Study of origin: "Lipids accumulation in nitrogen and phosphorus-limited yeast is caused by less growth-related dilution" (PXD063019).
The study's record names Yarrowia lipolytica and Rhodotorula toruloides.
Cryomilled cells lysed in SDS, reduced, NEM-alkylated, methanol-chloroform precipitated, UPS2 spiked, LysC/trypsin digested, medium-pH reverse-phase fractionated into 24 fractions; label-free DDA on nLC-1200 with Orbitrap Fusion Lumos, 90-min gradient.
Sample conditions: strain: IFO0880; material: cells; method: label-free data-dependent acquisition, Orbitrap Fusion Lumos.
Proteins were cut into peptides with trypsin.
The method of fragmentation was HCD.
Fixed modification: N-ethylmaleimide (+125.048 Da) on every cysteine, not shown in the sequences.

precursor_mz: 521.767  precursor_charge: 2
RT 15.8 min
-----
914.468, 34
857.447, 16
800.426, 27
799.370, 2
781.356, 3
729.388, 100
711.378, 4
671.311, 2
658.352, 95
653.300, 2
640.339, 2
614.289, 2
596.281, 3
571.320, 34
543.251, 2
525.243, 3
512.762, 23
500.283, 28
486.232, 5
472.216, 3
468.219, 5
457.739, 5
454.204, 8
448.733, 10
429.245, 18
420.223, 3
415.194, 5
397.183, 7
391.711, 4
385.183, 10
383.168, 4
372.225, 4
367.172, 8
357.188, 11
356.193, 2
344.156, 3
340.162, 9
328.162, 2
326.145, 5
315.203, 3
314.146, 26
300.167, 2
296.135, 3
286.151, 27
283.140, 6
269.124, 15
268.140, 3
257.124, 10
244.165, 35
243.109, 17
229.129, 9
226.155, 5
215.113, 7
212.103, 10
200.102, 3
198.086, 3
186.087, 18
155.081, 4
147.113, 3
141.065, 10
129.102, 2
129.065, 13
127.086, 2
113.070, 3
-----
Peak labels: 147.113 y1, 244.165 y2, 315.203 y3, 372.225 y4, 429.245 y5, 500.283 y6, 571.320 y7, 658.352 y8, 729.388 y9, 800.426 y10, 857.447 y11, 914.468 y12, 457.739 y12++, 129.065 b2, 186.087 b3, 243.109 b4, 314.146 b5, 385.183 b6, 472.216 b7, 543.251 b8, 614.289 b9, 671.311 b10, 799.370 b12, 129.102 y1-H2O, 226.155 y2-H2O, 640.339 y8-H2O, 711.378 y9-H2O, 356.193 y9-H2O++, 391.711 y10-H2O++, 420.223 y11-H2O++, 448.733 y12-H2O++, 296.135 b5-H2O, 367.172 b6-H2O, 454.204 b7-H2O, 525.243 b8-H2O, 596.281 b9-H2O, 653.300 b10-H2O, 781.356 b12-H2O, 215.113 a4, 286.151 a5, 357.188 a6, 512.762 precursor-H2O++, 200.102 GAA internal, 257.124 AGGA internal, 283.140 GGAP internal
Best candidate: GAGGAASAAGGAPK
Estimated probability: 0.99
Close rivals: none
PTMs: none
Molecular formula: C42H71N15O16
Backbone bonds with an ion: 12 of 13
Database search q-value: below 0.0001
Species: Rhodotorula toruloides
Residues the ladder does not order: G1-A2